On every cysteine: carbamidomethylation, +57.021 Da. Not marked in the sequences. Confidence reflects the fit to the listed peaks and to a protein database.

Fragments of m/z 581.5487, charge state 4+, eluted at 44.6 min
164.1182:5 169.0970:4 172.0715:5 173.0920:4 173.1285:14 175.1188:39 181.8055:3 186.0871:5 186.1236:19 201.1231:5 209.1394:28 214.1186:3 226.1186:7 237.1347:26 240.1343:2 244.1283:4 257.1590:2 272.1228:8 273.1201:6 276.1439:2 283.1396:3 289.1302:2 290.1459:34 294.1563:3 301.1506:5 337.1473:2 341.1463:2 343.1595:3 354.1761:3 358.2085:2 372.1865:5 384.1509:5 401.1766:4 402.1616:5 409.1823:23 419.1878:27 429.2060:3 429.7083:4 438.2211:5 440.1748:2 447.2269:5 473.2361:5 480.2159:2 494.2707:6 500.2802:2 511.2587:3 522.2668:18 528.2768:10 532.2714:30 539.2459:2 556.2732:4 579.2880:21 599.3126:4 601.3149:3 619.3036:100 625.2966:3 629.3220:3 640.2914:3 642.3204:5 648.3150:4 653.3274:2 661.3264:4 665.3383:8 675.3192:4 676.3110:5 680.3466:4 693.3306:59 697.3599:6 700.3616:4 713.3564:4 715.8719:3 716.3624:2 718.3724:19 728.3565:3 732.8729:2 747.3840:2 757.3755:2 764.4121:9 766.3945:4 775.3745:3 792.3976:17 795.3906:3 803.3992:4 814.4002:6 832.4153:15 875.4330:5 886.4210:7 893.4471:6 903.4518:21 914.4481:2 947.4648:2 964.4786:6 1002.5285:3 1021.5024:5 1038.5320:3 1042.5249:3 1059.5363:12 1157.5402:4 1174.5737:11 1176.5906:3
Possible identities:
  HVGDLGNVTAGKDGVANVSIEDR (confidence 99%)
Mods: none
Molecular formula: C96H159N31O36
Calculated mass: 2322.1564 Da
Share of listed intensity explained: 83%
Bonds covered: 21 of 22
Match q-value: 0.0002
Protein: Superoxide dismutase [Cu-Zn] (Sod1, P08228)
Protein positions: 81-103
Taxon: Mus musculus
Measured neutral mass: 2322.166 Da
Peak annotations: {"y1": 175.1188, "y2": 290.1459, "y3": 419.1878, "y4": 532.2714, "y5": 619.3036, "y6": 718.3724, "y7": 832.4153, "y8": 903.4518, "y9": 1002.5285, "y10": 1059.5363, "y11": 1174.5737, "y13++": 680.3466, "y14++": 715.8719, "y15++": 766.3945, "b2": 237.1347, "b3": 294.1563, "b4": 409.1823, "b5": 522.2668, "b6": 579.2880, "b7": 693.3306, "b8": 792.3976, "b9": 893.4471, "b9++": 447.2269, "b10": 964.4786, "b11": 1021.5024, "b11++": 511.2587, "b14++": 661.3264, "b17++": 803.3992, "y2-NH3": 273.1201, "y3-H2O": 401.1766, "y3-NH3": 402.1616, "y5-H2O++": 301.1506, "y6-H2O": 700.3616, "y7-H2O": 814.4002, "y8-NH3": 886.4210, "y10-NH3": 1042.5249, "y11-NH3": 1157.5402, "b3-H2O": 276.1439, "b7-H2O": 675.3192, "b7-NH3": 676.3110, "b8-NH3": 775.3745, "b9-H2O": 875.4330, "b9-H2O++": 438.2211, "b10-NH3": 947.4648, "a2": 209.1394, "a5": 494.2707, "a7": 665.3383, "internal GN": 172.0715, "internal TA": 173.0920, "internal VT-CO": 173.1285, "internal AN": 186.0871, "internal GK": 186.1236, "internal VT": 201.1231, "internal NV": 214.1186, "internal KD": 244.1283, "internal AGK": 257.1590, "internal VGD": 272.1228, "internal GDLG": 343.1595, "internal TAGK": 358.2085, "internal GNVT": 372.1865}

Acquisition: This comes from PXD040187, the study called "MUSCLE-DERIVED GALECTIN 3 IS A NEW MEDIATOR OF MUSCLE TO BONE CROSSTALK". Sample source (organism): Mus musculus. The study asks whether galectin-3 released by differentiating or mechanically strained muscle cells acts as a myokine that impairs osteoblast differentiation. Proteomics covered secretomes of differentiating C2C12 myoblasts and lysates of MC-3T3 osteoblast progenitors differentiated for 0 or 3 days with or without recombinant galectin-3. The protease here was trypsin. For these measurements the instrument was Q Exactive.